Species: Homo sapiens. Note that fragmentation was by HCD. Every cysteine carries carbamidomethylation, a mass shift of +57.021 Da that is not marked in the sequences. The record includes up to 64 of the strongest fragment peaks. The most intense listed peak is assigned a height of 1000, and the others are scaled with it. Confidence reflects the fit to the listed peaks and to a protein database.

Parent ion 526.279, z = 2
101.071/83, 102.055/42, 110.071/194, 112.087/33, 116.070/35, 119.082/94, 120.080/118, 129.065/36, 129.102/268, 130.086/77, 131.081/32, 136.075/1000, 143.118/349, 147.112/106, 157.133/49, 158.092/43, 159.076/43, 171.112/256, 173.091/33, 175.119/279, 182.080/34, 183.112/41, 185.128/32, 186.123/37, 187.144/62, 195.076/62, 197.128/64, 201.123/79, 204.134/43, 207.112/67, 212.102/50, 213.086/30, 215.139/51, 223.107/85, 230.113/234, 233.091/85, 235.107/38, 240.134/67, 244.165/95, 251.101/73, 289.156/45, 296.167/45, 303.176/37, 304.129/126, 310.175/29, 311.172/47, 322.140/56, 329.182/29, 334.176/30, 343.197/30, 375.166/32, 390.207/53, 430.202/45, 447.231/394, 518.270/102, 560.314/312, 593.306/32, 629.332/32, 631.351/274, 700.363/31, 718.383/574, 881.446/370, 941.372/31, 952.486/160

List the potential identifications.
#1 VAYSALGSQR (99%)

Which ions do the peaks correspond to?
m/z 101.071: imm. Q
m/z 112.087: imm. R-NH3
m/z 131.081: int(SA-CO)
m/z 136.075: imm. Y
m/z 143.118: a2
m/z 157.133: int(AL-CO)
m/z 158.092: y1-NH3
m/z 159.076: int(SA)
m/z 171.112: b2
m/z 175.119: y1
m/z 185.128: int(AL)
m/z 207.112: int(AY-CO)
m/z 223.107: int(YS-CO)
m/z 233.091: int(YS-H2O)
m/z 235.107: int(AY)
m/z 251.101: int(YS)
m/z 303.176: y2
m/z 304.129: int(AYS-H2O)
m/z 322.140: int(AYS)
m/z 329.182: int(SALG)
m/z 334.176: b3
m/z 390.207: y3
m/z 430.202: y4-NH3
m/z 447.231: y4
m/z 560.314: y5
m/z 631.351: y6
m/z 718.383: y7
m/z 881.446: y8
m/z 952.486: y9